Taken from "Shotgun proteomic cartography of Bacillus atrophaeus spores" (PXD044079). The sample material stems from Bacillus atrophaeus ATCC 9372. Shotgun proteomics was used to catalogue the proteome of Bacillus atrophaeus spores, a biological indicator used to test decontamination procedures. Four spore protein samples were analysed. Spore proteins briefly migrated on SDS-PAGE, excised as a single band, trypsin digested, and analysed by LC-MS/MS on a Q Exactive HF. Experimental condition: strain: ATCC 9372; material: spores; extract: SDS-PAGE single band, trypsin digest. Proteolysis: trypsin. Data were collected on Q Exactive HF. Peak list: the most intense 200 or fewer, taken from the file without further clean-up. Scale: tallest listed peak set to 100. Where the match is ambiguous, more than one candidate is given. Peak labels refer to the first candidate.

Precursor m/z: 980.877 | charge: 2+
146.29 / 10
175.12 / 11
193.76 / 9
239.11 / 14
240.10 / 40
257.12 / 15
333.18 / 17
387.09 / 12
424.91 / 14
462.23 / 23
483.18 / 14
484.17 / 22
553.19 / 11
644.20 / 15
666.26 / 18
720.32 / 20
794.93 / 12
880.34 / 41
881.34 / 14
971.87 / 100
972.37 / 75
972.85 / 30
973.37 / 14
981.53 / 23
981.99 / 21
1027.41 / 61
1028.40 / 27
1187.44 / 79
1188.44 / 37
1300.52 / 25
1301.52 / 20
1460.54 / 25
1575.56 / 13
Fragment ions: {"175.12": "y1 +R", "333.18": "y3 +AS", "462.23": "y4 +E", "720.32": "y6 +EE", "880.34": "y7 +C[+57.0215]", "1027.41": "y8 +F", "1187.44": "y9 +C[+57.0215]", "1300.52": "y10 +L", "1460.54": "y11 +C[+57.0215]", "1575.56": "y12 +D", "257.12": "b2 +QQ", "239.11": "b2-H2O", "240.10": "b2-NH3", "483.18": "b4-H2O", "484.17": "b4-NH3", "644.20": "b5-NH3", "971.87": "p-H2O++", "881.34": "y7 isotope", "972.37": "p-H2O++ isotope", "1188.44": "y9 isotope", "1301.52": "y10 isotope"}
Putative peptide: QQEDC[+57.0215]LC[+57.0215]FC[+57.0215]EEEASR - 99%
Modifications: carbamidomethylation on C5, carbamidomethylation on C7 and carbamidomethylation on C9
Elemental formula: C76H117N23O32S3
Calculated monoisotopic mass: 1959.7397 Da
Intensity explained: 77%
Precursor neutral mass: 1959.739 Da